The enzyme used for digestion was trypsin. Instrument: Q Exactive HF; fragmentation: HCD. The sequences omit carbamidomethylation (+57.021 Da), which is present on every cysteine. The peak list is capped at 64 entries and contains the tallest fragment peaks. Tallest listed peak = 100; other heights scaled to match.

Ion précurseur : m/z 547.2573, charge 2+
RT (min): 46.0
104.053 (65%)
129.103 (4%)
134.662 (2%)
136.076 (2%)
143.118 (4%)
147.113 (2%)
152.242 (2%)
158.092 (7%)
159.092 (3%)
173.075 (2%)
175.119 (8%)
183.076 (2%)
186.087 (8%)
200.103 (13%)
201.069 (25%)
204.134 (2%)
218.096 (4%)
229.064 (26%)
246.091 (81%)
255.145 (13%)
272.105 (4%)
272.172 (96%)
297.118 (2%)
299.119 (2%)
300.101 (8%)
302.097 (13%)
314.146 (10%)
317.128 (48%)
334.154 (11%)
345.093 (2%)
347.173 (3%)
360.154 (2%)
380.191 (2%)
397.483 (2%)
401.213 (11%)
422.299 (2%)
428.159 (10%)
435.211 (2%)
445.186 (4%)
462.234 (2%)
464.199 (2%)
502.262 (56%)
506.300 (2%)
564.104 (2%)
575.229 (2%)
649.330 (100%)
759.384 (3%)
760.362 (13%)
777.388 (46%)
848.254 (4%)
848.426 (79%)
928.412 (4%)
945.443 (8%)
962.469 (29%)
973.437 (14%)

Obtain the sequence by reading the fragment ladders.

The precursor at m/z 547.2573 with charge 2+ has a neutral mass of 1092.500 Da.

y series, reading in from the C-terminus, initial value water plus a proton (19.018):
y1 175.119: +156.101 = R
y2 272.172: +97.053 = P
y3 401.213: +129.041 = E
y4 502.262: +101.049 = T
y5 649.330: +147.068 = F
y6 777.388: +128.058 = Q
y7 848.426: +71.038 = A
y8 962.469: +114.043 = N
From the end of the y ladder to the whole peptide (MH+): 131.04 = M

From the N-terminus, the b series, with one proton (1.007) as its origin:
b2 246.091: +245.084 = a gap consistent with M + N
b3 317.128: +71.037 = A
b4 445.186: +128.058 = Q

This spectrum was matched to MNAQFTEPR, which has a computed mass of 1092.502 Da.

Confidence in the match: 99%
Interpreted peaks: 649.33 [y5] | 272.17 [y2] | 246.09 [b2] | 848.43 [y7] | 104.05 [imm(M)] | 502.26 [y4] | 317.13 [b3] | 777.39 [y6] | 962.47 [y8] | 229.06 [b2-NH3] | 255.15 [y2-NH3] | 200.10 [AQ internal] | 760.36 [y6-NH3] | 401.21 [y3] | 428.16 [b4-NH3] | 314.15 [NAQ internal] | 300.10 [b3-NH3] | 945.44 [y8-NH3] | 175.12 [y1] | 186.09 [NA internal] | 158.09 [y1-NH3] | 218.10 [a2] | 445.19 [b4] | 759.38 [y6-H2O] | 347.17 [AQF internal] | 380.19 [y6-H2O++] | 575.23 [b5-NH3] | 299.12 [b3-H2O]